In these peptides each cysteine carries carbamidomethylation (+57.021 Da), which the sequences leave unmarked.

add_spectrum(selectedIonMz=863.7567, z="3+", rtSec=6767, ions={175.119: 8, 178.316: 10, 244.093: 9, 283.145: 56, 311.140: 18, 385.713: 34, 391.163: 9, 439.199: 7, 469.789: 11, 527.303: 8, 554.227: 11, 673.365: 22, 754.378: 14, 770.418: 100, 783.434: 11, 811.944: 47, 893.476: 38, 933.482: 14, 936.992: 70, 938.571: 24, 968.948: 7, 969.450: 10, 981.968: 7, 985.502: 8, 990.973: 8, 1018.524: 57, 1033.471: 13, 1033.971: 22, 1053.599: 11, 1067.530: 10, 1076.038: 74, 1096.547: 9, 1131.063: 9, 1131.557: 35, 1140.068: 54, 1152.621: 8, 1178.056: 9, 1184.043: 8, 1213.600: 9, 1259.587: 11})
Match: YFQN[Deamidated]YSYGGVIQDDHIPFLRR, probability 99%
Modifications: deamidation on N4; Formula: C120H169N31O34; Bonds covered: 11 of 20; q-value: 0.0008; Source protein: Glutaminyl-peptide cyclotransferase (QPCT, Q16769); Protein's organism: Homo sapiens; Precursor neutral mass: 2588.248 Da; Order taken from the database: G9-D13, H15-R20
Interpreted peaks:
y1: 175.119
internal QN[Deamidated]: 244.093
a2: 283.145
b2: 311.140
internal FQN[Deamidated]: 391.163
b3: 439.199
y7++: 469.789
y8++: 527.303
b4: 554.227
y13++: 783.434
y14++: 811.944
y15++: 893.476
y16++: 936.992
y7: 938.571
y17++: 1018.524
y8: 1053.599
y18-NH3++: 1067.530
y18++: 1076.038
y19-H2O++: 1131.063
y19-NH3++: 1131.557
y19++: 1140.068
y20++: 1213.600

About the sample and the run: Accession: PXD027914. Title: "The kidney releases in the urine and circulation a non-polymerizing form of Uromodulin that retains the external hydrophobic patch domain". The sample originates from Homo sapiens. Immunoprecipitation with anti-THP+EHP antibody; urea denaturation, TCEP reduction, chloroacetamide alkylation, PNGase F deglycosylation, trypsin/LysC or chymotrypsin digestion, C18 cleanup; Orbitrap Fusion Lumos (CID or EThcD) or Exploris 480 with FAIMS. Experimental condition: method: Orbitrap Fusion Lumos, trypsin digest, EThcD. Proteolysis: trypsin. The data were collected using HCD fragmentation.